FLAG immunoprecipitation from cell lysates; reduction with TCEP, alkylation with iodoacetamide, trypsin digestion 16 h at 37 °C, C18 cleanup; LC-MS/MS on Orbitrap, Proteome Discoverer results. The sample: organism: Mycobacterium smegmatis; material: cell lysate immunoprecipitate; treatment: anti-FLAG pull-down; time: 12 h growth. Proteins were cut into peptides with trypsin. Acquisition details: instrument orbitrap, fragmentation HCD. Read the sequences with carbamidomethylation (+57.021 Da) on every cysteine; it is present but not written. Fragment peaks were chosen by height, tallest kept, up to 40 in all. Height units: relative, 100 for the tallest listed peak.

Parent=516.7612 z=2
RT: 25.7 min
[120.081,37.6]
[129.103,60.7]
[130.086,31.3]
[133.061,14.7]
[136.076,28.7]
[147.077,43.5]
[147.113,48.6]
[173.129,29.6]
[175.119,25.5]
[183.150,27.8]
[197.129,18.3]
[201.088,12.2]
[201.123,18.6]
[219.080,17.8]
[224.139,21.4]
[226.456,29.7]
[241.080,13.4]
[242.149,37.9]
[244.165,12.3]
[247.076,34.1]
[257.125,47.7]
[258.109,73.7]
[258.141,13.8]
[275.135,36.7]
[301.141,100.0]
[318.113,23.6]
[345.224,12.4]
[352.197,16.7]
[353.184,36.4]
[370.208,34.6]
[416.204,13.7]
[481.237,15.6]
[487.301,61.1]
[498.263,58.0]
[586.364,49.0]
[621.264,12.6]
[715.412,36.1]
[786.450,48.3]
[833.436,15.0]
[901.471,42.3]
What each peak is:
175.119,y1
219.080,a2
242.149,int VAA
247.076,b2
318.113,b3
345.224,y3
487.301,y5
586.364,y6
715.412,y7
786.450,y8
901.471,y9
Likeliest peptide: MDAEVAALGR (confidence 0.99)
Formula: C42H73N13O15S | Precursor error: +0.8 ppm | Share of listed intensity explained: 30% | Bond coverage: 7 of 9 | Neutral mass: 1031.508 Da | Stretches of unproven order: L8-G9